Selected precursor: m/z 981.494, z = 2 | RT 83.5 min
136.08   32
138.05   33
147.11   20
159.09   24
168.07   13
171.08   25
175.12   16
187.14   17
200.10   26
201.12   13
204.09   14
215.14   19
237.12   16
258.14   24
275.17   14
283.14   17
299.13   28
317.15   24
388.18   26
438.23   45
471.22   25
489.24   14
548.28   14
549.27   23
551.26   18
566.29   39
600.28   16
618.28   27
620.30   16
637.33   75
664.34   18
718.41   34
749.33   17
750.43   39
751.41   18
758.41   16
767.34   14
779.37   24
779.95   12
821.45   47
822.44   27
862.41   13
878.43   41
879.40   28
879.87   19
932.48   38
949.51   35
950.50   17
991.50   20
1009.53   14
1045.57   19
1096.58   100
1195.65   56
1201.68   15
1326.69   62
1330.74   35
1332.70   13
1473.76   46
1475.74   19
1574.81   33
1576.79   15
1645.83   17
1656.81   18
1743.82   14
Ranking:
- STQATFMVFQALAQYQK	high, 99%
Formula: C89H136N22O26S
Calculated monoisotopic mass: 1960.9717 Da
Matched intensity: 58%
Neutral mass: 1960.973 Da
Peptide ends: one end was not made by the enzyme
Fragment ions:
1096.58	y9
637.33	y5
1326.69	y11
1195.65	y10
821.45	y7
1473.76	y12
438.23	y3
566.29	y4
932.48	y8-NH3
949.51	y8
1574.81	y13
136.08	immonium Y
299.13	b3-H2O
618.28	b6-H2O
388.18	b4
200.10	int(QA)
471.22	b5-H2O
171.08	b2-H2O
317.15	b3
258.14	y2-NH3
549.27	y4-NH3
147.11	y1
749.33	b7-H2O
1645.83	y14
620.30	y5-NH3
767.34	b7
275.17	y2
489.24	b5
548.28	y4-H2O

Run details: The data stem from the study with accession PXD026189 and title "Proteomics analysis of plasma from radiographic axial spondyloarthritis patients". The sample under study is from Homo sapiens. Recorded for this sample: material: depleted plasma; treatment: adalimumab; clinical group: axial spondyloarthritis, non-responder. The peptides result from digestion with trypsin. Tandem mass spectra were obtained on Q Exactive HF.